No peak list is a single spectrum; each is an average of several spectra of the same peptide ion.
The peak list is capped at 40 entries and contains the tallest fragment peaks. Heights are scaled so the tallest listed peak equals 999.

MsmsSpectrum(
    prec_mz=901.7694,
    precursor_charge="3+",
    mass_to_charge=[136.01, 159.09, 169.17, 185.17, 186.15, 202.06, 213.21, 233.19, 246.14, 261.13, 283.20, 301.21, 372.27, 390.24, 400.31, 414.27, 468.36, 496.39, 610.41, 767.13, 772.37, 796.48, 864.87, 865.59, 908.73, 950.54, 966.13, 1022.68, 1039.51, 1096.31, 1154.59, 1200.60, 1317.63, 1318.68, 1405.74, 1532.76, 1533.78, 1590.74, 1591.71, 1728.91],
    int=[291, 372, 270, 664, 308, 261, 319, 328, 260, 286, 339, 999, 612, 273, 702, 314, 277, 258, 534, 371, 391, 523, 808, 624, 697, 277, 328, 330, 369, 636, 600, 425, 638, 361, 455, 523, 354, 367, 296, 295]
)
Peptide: VSNVIFLDSPVGAGFSYSHTEEGYK
How sure: 99%
PTMs: none | Elemental formula: C123H179N29O40 | Calculated monoisotopic mass: 2702.2864 Da
Fragment annotation: 136.01 immonium Y, 159.09 a2+, 169.17 b2-H2O+, 283.20 b3-H2O+, 301.21 b3+, 400.31 b4+, 496.39 y4+ or b5-NH3+, 767.13 y14++, 864.87 y16++, 908.73 y17++, 950.54 y8+, 966.13 y18++, 1022.68 y19++, 1096.31 y20++, 1200.60 y10+, 1532.76 y14+, 1533.78 y14+ isotope, 1590.74 b16+, 1591.71 b16+ isotope, 1728.91 y16+

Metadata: Sampled organism(s): Zea mays. Fragmented by HCD. Fragment masses are of low resolution, good to about 0.5 m/z.